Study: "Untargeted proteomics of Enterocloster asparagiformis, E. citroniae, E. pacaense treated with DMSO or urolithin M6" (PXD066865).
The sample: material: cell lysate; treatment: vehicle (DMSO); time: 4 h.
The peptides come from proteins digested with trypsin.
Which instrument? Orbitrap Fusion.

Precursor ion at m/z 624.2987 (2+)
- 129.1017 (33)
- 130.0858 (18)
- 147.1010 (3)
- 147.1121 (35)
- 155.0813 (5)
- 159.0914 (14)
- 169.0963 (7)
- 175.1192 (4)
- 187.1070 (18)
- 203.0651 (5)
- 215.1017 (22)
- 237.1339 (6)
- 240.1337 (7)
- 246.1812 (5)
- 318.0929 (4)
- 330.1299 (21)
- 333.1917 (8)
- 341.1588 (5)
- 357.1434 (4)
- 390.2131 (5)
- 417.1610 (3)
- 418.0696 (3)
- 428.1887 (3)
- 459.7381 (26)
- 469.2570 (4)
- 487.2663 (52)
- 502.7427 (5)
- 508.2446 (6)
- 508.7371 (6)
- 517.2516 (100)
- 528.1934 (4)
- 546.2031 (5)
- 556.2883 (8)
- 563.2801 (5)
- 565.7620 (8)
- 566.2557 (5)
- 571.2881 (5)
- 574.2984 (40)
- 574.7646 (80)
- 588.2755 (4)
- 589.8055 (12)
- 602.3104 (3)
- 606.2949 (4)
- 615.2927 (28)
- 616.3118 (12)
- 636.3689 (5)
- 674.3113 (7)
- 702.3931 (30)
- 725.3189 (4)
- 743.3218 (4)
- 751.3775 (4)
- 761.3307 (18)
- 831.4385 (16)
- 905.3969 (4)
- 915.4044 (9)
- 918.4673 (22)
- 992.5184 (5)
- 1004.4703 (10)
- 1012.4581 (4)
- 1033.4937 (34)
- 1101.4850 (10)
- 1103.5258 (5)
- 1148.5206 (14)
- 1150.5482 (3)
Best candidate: VDDSEKSPGWK (very strong)
Calculated monoisotopic mass: 1246.5830 Da; Precursor error: -0.1 ppm; Protein match: Proline--tRNA ligase (proS, C0CTE7); Stretches of unproven order: none
Assigned peaks: {"y1+": 147.1121, "y2+": 333.1917, "y3+": 390.2131, "y4+": 487.2663, "y5+": 574.2984, "y6+": 702.3931, "y7+": 831.4385, "y8+": 918.4673, "y8++": 459.7381, "y9+": 1033.4937, "y9++": 517.2516, "y10+": 1148.5206, "y10++": 574.7646, "b2+": 215.1017, "b3+": 330.1299, "b4+": 417.1610, "b5+": 546.2031, "b7+": 761.3307, "b9+": 915.4044, "b10+": 1101.4850, "y1-H2O+": 129.1017, "y1-NH3+": 130.0858, "y4-H2O+": 469.2570, "y5-H2O+": 556.2883, "y9-H2O++": 508.2446, "y9-NH3++": 508.7371, "y10-H2O++": 565.7620, "y10-NH3++": 566.2557, "b5-H2O+": 528.1934, "b7-H2O+": 743.3218, "a2+": 187.1070, "parent-H2O++": 615.2927, "int PG": 155.0813, "int DS": 203.0651, "int DDS": 318.0929, "int PGW": 341.1588, "W immonium": 159.0914}